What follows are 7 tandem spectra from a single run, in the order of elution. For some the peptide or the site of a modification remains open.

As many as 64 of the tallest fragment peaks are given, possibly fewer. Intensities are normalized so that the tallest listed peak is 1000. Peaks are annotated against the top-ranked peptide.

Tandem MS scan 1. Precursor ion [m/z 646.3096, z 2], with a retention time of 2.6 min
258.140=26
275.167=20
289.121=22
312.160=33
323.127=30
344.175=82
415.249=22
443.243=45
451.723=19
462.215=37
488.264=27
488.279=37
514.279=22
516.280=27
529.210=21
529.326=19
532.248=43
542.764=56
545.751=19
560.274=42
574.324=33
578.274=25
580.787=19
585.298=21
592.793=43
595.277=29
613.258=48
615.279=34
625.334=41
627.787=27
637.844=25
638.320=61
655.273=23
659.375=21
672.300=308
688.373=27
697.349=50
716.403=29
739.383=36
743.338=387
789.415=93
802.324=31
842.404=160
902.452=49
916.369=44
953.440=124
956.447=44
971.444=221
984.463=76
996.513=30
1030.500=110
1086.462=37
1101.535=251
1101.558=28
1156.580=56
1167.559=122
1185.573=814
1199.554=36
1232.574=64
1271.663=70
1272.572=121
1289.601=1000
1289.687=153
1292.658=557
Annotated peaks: precursor (1289.601), y10 (1101.535), y9 (1030.500), y11 (1232.574), y10-NH3(2+) (542.764), y7 (902.452), b9 (916.369), y8-NH3 (956.447), y5 (625.334), y4 (488.279), y6 (739.383), b8 (802.324), y2-NH3 (258.140), y2 (275.167), y7(2+) (451.723)
Proposed peptide: GMAGAYNHNVQK isolated at M+2 [fairly confident, 90%]
Monoisotopic mass: 1288.5983 Da; Intensity explained: 29%; Precursor neutral mass: 1290.605 Da (M+2 peak)

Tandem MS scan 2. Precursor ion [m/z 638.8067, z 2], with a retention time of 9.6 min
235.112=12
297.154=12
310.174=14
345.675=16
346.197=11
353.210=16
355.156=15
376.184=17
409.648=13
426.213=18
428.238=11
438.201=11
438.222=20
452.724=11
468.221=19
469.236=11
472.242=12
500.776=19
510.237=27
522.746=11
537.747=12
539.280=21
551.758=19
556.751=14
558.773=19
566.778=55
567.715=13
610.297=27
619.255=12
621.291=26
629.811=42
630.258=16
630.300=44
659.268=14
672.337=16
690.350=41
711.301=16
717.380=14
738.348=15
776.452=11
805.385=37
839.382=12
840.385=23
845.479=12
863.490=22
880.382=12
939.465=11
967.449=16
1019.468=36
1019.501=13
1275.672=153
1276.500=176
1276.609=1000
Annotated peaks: precursor (1276.609), y9(2+) (566.778), precursor-NH3(2+) (630.300), precursor-H2O(2+) (629.811), y8 (1019.468), y10(2+) (610.297), y8(2+) (510.237), y4 (539.280), b9 (967.449), b4-H2O (355.156), b7 (738.348), y2 (310.174), b10-H2O(2+) (556.751), b8 (839.382), y7(2+) (452.724)
Proposed peptide: GSIDIDHTQYK [fairly confident, 95%]
Monoisotopic mass: 1275.6095 Da; Precursor mass error: -8.4 ppm; Intensity explained: 60%; Precursor neutral mass: 1275.599 Da; Specificity: one end was not made by the enzyme

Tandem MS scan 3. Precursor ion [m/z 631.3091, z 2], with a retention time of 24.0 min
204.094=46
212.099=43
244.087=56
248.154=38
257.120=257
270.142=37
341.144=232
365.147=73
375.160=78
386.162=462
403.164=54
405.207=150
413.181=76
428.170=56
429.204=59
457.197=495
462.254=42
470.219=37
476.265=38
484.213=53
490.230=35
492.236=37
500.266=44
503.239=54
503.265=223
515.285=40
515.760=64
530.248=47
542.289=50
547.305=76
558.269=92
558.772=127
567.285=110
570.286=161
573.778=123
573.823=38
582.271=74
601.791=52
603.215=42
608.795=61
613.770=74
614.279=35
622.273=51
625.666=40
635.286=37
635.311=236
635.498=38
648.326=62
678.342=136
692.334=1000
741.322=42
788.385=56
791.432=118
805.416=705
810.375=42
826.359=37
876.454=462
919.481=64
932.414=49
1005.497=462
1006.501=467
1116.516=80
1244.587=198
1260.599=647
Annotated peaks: y6 (692.334), y7 (805.416), b4 (457.197), y9 M+1 (1006.501), y9 (1005.497), b3 (386.162), y8 (876.454), b2 (257.120), y5 (635.311), b5 (570.286), y3 (405.207), y10-NH3(2+) (558.772), y10(2+) (567.285), y10-H2O(2+) (558.269), y10-NH3 (1116.516), a4 (429.204), y7-NH3 (788.385), a5 (542.289), b7-NH3 (741.322)
Proposed peptide: [Carbamidomethyl]-AQEALGMVETR [fairly confident, 85%]; else none of these [doubtful, 15%]
Monoisotopic mass: 1260.6132 Da; Precursor mass error: -7.6 ppm; Intensity explained: 60%; Precursor neutral mass: 1260.604 Da

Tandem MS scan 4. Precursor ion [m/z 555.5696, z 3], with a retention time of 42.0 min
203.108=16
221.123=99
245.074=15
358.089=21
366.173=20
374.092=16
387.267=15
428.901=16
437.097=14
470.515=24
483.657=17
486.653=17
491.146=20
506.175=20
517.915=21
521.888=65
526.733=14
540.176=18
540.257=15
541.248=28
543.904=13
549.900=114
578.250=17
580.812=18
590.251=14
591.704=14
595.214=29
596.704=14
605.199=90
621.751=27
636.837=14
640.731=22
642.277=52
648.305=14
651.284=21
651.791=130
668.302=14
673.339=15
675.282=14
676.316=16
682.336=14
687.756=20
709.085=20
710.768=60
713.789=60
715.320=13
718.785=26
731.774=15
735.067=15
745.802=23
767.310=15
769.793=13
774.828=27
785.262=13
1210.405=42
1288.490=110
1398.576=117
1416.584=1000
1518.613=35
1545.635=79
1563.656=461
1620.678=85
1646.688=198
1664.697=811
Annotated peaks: no ion series assigned
Proposed peptide: none found
Precursor neutral mass: 1663.687 Da

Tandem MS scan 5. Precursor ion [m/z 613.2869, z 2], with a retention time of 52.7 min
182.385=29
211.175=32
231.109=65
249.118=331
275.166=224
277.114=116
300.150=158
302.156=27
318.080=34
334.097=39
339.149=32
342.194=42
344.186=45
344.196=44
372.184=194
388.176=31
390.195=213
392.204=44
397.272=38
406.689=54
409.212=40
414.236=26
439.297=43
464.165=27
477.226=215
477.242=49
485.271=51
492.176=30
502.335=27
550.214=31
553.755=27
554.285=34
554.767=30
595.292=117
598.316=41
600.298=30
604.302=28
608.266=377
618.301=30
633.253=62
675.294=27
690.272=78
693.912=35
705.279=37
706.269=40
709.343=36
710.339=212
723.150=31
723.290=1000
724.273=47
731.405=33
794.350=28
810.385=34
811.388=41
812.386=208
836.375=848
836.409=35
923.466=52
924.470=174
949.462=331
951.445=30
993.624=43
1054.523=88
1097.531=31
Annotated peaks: no ion series assigned
Proposed peptide: no confident match
Precursor neutral mass: 1224.559 Da

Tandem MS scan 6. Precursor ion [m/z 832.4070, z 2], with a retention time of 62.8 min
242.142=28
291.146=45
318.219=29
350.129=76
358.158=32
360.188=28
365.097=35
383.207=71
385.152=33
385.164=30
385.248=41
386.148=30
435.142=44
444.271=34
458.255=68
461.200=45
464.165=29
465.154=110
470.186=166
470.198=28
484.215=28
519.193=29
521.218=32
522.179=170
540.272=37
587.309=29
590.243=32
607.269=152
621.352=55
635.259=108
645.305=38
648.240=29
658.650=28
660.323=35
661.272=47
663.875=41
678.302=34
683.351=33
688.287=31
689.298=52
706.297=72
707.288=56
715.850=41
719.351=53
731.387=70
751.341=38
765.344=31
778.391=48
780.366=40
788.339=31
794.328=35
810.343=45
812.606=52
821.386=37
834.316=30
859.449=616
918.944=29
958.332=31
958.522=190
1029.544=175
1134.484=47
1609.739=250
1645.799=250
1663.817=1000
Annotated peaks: y9 (859.449), y10 (958.522), y11 (1029.544), b5 (522.179), a6 (607.269), b4 (465.154), b6 (635.259), b3 (350.129), b7 (706.297), y7 (731.387), a7 (678.302), LED internal (358.158), b7-H2O (688.287)
Proposed peptide: FSDDGLAVGAGLEDLGK [fairly confident, 90%]
Monoisotopic mass: 1662.8101 Da; Precursor mass error: -6.4 ppm; Intensity explained: 35%; Precursor neutral mass: 1662.799 Da; Specificity: one end was not made by the enzyme

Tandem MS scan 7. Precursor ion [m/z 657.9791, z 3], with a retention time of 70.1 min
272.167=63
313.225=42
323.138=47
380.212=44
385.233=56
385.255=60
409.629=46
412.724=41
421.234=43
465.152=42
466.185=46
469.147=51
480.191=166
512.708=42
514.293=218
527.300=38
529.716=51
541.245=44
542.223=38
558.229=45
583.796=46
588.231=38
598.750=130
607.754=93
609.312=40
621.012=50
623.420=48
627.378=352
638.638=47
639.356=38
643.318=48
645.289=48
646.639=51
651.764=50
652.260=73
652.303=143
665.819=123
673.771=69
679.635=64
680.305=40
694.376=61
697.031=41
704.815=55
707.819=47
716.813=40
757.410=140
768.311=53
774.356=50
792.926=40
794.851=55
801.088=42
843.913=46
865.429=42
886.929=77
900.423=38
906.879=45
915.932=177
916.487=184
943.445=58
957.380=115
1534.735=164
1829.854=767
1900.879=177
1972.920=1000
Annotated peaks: y16 (1829.854), y5 (627.378), y4 (514.293), y8 (916.487), y17 (1900.879), precursor-NH3(3+) (652.303), b9 (957.380), y15(2+) (886.929), y2 (272.167), y3 (385.255), SD[Cation:Na]LQ internal (466.185), y7-H2O(2+) (421.234)
Proposed peptide: AAGSDLQYEVGTMIEIPR and a sodium ion in place of a proton (+21.982 Da), position not fixed by the fragments [fairly confident, 90%]
Precursor neutral mass: 1970.915 Da

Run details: Protein cleavage by trypsin.